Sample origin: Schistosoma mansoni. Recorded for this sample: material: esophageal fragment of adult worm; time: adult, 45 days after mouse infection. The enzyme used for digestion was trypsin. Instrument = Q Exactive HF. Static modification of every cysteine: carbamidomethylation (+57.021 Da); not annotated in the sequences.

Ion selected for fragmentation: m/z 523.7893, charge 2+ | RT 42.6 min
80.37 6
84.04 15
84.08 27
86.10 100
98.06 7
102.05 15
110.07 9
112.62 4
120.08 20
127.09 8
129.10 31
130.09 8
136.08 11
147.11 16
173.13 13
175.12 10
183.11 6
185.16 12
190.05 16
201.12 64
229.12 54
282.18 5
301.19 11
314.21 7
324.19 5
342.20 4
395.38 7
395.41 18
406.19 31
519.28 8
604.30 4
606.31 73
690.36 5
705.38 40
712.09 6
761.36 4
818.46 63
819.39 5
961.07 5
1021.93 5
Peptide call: VELVSIGSDK
Match confidence: 0.99
Mods: none | Molecular formula: C45H79N11O17 | Precursor error: -1.4 ppm | Intensity explained: 74% | Bond coverage: 6 of 9 | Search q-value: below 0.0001 | From protein: cGMP-dependent protein kinase (A0A3Q0KI04) | Position in protein: 419-428 | Observed mass: 1045.564 Da | Residues the ladder does not order: V1-E2, G7-D9
Identified fragments: 86.10 imm(L/I) | 606.31 y6 | 201.12 a2 | 818.46 y8 | 229.12 b2 | 705.38 y7 | 406.19 y4 | 129.10 y1-H2O | 84.08 imm(K-NH3) | 147.11 y1 | 102.05 imm(E) | 84.04 imm(E-H2O) | 130.09 y1-NH3 | 519.28 y5 | 314.21 a3 | 324.19 b3-H2O | 342.20 b3